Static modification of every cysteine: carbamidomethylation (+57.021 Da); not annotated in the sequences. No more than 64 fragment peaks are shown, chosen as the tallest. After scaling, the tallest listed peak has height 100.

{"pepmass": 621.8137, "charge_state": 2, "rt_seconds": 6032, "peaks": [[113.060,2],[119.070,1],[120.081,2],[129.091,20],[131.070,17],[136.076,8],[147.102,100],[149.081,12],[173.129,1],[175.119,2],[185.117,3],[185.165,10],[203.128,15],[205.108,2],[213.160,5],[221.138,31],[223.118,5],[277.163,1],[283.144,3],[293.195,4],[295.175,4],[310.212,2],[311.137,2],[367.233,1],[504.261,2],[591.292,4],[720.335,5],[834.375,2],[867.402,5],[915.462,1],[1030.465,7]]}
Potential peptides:
1) VLYFESPMTR, very high
PTMs: none; Chemical formula: C57H87N13O16S; Error: +1.1 ppm; Share of listed intensity explained: 18%; Protein match: MIR domain-containing protein (CHLRE_16g665450v5, A0A2K3CTW4); Position in protein: 340-349; Neutral mass: 1241.613 Da
Ions assigned:
  120.081 imm. F
  136.076 imm. Y
  175.119 y1
  185.165 a2
  213.160 b2
  504.261 y4
  591.292 y5
  720.335 y6
  867.402 y7
  1030.465 y8

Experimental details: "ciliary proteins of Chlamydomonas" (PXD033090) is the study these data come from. Sample species: Chlamydomonas reinhardtii. Experimental condition: strain: 21gr (CC-1690, mt+); genotype: wild type; material: cilia. Proteins were cut into peptides with trypsin. MS instrument: Q Exactive HF | fragmentation: HCD.